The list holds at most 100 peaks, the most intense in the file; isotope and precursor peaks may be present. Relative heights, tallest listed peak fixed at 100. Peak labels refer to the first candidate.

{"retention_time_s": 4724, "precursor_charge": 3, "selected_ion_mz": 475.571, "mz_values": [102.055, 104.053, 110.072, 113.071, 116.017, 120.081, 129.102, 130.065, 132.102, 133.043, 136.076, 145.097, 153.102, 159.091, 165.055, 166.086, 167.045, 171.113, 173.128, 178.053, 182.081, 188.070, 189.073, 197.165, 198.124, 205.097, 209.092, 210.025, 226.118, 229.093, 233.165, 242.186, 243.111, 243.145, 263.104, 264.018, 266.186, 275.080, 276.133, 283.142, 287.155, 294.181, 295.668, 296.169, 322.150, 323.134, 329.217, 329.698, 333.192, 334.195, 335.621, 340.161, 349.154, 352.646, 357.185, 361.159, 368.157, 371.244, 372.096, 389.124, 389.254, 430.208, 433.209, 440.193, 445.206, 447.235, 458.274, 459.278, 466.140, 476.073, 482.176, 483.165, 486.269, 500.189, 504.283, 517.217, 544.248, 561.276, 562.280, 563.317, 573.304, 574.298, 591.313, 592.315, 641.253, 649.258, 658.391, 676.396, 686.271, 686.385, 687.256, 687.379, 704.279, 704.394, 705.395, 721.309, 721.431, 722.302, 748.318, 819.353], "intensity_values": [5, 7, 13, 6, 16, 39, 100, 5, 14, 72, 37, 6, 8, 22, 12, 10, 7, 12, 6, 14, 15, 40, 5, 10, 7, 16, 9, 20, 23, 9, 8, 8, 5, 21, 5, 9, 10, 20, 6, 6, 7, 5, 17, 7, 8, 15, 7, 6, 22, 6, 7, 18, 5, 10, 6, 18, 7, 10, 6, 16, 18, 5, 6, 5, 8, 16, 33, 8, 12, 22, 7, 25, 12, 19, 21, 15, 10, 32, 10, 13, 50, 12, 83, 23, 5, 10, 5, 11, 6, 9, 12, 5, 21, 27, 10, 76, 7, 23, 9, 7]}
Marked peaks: y1 +W (205.097) | y2 +K (333.192) | y3 +N (447.235) | y4 +N (561.276) | y5 +C[Carbamidomethyl] (721.309) | y5++ (361.159) | b2 +KL (242.186) | b3 +F (389.254) | b4 +D (504.283) | b5 +S (591.313) | b6 +I (704.394) | y3-NH3 (430.208) | y4-NH3 (544.248) | y5-NH3 (704.279) | y5-NH3++ (352.646) | b3-H2O (371.244) | b4-H2O (486.269) | b5-H2O (573.304) | b5-H2O++ (287.155) | b6-H2O (686.385) | a5 (563.317) | NNK internal (357.185) | C[Carbamidomethyl]NN internal (389.124) | C[Carbamidomethyl]NNK internal (517.217) | immonium F (120.081) | immonium C(cam) (133.043) | immonium W (159.091) | y2 isotope (334.195) | y4 isotope (562.280) | b5 isotope (592.315) | b6 isotope (705.395)
Peptide call: KLFDSIC[Carbamidomethyl]NNKW, probability 0.99
Cleavages seen: 9 of 10
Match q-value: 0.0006
Neutral mass: 1423.691 Da
Stretches of unproven order: K1-L2

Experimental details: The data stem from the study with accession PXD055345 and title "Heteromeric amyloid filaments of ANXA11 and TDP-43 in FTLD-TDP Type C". Sample from Homo sapiens. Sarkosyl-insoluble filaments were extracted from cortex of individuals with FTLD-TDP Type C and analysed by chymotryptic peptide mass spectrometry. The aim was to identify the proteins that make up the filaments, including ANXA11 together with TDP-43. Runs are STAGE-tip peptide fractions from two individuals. Conditions of this sample: material: prefrontal cortex, sarkosyl-insoluble filament extract; clinical group: FTLD-TDP type C; extract: sarkosyl-insoluble, chymotrypsin digest; fraction: 1. The peptides come from proteins digested with chymotrypsin. Fragment spectra were generated by HCD and measured on Q Exactive Plus.